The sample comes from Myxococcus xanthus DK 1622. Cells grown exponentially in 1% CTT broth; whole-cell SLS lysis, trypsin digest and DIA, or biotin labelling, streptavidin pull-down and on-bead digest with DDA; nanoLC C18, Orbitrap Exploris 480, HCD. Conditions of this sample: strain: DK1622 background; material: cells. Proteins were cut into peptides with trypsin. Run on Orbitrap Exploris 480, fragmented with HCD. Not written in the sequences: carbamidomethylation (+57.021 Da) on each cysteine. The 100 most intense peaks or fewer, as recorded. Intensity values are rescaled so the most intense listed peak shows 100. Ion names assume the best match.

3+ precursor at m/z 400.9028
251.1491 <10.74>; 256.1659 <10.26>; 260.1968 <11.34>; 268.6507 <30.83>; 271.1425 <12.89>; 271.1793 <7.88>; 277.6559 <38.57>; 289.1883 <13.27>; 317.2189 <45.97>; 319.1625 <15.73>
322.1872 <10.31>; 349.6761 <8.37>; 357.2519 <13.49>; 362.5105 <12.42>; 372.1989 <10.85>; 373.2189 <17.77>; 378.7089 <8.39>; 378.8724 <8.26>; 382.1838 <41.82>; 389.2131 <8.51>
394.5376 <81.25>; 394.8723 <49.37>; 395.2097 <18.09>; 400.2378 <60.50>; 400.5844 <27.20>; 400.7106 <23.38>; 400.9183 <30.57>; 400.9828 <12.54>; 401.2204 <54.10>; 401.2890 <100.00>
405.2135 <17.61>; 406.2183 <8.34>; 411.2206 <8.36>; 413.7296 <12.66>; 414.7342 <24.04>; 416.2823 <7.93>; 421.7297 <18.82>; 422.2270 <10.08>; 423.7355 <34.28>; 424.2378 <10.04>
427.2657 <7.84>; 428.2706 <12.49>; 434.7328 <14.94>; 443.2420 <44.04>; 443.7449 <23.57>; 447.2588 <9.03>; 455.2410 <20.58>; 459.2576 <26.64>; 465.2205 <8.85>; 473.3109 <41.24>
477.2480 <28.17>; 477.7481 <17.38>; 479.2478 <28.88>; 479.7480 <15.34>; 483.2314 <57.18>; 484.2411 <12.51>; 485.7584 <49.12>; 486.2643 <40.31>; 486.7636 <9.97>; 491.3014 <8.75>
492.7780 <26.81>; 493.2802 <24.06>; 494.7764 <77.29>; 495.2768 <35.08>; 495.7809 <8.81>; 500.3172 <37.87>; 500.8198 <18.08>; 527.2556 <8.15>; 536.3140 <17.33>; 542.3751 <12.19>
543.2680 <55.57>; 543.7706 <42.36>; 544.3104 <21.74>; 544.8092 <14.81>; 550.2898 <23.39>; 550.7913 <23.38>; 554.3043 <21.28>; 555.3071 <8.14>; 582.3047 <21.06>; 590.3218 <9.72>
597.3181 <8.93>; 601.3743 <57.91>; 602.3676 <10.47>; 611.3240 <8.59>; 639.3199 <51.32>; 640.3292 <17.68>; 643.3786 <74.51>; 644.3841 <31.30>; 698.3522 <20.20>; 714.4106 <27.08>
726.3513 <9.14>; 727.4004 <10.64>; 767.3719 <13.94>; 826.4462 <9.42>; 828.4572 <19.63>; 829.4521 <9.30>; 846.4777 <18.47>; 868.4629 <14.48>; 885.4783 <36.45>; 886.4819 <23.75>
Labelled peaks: {"373.2189": "y6++", "846.4777": "y7", "423.7355": "y7++", "459.2576": "y8++", "494.7764": "y9++", "544.3104": "y10++", "727.4004": "y6-H2O", "828.4572": "y7-H2O", "414.7342": "y7-H2O++", "424.2378": "y7++ isotope", "495.2768": "y9++ isotope", "495.7809": "y9++ 2nd isotope", "544.8092": "y10++ isotope"}
Interpretation: LVAATNKDLQK, high, 98%
Modifications: none; Elemental formula: C52H93N15O17; Theoretical neutral mass: 1199.6874 Da; Intensity explained: 13%; Bond coverage: 5 of 10; Organism: Myxococcus xanthus; Measured neutral mass: 1199.687 Da; Order not fixed by the main ion series: N6-K11
Likely interfering peptide: VDVGNAPVKGDK (3+), giving y3 319.1625, y4 447.2588, y6 643.3786, y9 885.4783